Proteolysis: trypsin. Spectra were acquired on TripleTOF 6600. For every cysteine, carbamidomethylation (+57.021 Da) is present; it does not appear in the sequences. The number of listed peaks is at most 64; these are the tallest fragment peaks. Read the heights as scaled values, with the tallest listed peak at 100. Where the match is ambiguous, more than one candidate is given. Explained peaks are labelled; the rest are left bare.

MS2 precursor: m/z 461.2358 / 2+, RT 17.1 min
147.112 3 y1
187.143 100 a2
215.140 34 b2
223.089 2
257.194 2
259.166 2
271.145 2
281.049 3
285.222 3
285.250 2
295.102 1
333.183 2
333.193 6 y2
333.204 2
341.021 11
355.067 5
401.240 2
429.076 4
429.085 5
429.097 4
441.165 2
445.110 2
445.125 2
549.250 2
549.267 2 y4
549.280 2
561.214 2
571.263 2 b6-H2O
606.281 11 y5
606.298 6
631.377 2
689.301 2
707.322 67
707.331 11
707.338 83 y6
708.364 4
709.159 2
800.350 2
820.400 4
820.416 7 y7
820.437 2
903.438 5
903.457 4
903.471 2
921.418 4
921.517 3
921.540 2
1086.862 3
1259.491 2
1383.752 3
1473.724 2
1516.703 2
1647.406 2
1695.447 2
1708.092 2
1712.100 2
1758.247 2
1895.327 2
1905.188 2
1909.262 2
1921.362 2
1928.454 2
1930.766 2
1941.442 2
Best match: TLTGSEWK
How sure: 99%
PTMs: none | Calculated mass: 920.4603 Da | Error: -3.6 ppm | Intensity explained: 53% | Bonds covered: 6 of 7 | Termini: one end was not made by the enzyme | Residues whose order the peaks leave open: S5-E6